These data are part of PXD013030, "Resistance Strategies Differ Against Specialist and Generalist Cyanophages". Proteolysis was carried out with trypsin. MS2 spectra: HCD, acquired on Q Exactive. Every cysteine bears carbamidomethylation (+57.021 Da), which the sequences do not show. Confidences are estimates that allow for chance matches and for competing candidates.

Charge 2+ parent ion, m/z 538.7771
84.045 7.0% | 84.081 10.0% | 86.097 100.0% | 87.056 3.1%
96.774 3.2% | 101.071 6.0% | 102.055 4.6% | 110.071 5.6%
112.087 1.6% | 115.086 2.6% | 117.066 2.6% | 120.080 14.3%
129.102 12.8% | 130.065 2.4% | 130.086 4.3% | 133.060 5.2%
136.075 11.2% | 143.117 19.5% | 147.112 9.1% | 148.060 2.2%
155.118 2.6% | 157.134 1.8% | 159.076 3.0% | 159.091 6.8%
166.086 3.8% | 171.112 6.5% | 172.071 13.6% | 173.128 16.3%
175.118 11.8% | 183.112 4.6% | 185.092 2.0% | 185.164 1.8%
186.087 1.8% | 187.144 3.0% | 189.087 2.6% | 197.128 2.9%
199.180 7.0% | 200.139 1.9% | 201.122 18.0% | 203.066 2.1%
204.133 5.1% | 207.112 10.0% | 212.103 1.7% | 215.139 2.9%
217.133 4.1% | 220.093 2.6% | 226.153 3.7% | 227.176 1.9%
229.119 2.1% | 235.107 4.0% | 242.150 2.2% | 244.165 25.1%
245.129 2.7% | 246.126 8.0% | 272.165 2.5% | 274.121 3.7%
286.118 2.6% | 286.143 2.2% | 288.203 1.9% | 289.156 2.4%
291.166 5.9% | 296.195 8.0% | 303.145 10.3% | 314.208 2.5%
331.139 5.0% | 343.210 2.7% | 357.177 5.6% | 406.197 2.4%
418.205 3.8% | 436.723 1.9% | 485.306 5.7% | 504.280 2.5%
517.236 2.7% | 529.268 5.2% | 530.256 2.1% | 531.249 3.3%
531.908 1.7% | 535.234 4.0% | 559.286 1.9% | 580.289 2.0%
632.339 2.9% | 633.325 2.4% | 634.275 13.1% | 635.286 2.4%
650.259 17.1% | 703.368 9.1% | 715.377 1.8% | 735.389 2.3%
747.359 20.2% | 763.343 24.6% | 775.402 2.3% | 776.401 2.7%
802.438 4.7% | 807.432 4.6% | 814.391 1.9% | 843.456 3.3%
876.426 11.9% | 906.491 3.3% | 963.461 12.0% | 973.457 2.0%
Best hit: LSIIDEDGSK
Confidence: 0.99
Alternative assignments: none in contention
Monoisotopic mass: 1075.5397 Da; Error: -0.1 ppm; Matched intensity: 42%; Cleavages seen: 8 of 9; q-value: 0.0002; Observed mass: 1075.540 Da; Order not fixed by the main ion series: G8-S9
Matched peaks: 84.045 (E-H2O immonium) | 84.081 (K-NH3 immonium) | 86.097 (L/I immonium) | 102.055 (E immonium) | 129.102 (y1-H2O) | 130.086 (y1-NH3) | 147.112 (y1) | 173.128 (a2) | 183.112 (b2-H2O) | 201.122 (b2) | 291.166 (y3) | 296.195 (b3-H2O) | 314.208 (b3) | 406.197 (y4) | 530.256 (precursor-NH3²⁺) | 535.234 (y5) | 650.259 (y6) | 763.343 (y7) | 876.426 (y8) | 963.461 (y9)